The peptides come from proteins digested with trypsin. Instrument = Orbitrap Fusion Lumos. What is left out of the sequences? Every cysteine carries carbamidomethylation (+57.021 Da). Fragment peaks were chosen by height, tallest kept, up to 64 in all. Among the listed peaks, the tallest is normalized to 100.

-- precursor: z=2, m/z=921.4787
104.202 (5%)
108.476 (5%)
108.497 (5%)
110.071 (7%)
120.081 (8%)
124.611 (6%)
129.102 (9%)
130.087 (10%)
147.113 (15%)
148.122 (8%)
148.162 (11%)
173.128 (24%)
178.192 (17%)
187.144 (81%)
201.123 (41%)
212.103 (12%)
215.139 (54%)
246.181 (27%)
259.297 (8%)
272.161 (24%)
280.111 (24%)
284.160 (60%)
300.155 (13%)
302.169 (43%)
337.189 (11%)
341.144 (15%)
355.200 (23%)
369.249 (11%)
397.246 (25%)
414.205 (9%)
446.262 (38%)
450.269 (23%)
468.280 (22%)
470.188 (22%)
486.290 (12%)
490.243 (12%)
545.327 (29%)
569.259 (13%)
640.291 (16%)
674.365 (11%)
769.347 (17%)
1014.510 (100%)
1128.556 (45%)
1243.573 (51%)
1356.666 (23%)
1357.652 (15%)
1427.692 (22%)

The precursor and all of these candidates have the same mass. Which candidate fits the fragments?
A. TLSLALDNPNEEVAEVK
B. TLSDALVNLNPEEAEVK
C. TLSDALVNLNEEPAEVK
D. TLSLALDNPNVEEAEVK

Select A (TLSLALDNPNEEVAEVK). The b and y ions that match come to 13 for A, 5 for B, 5 for C and 11 for D.

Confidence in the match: 99%
Labelled peaks:
147.113 y1 +K
246.181 y2 +V
446.262 y4 +AE
545.327 y5 +V
674.365 y6 +E
1014.510 y9 +PNE
1128.556 y10 +N
1243.573 y11 +D
1356.666 y12 +L
1427.692 y13 +A
215.139 b2 +TL
302.169 b3 +S
486.290 b5 +LA
129.102 y1-H2O
130.087 y1-NH3
284.160 b3-H2O
397.246 b4-H2O
468.280 b5-H2O
187.144 a2
173.128 internal-LS-CO
201.123 internal-LS
212.103 internal-NP
272.161 internal-SLA
300.155 internal-ALD
341.144 internal-PNE
470.188 internal-PNEE
569.259 internal-PNEEV
640.291 internal-PNEEVA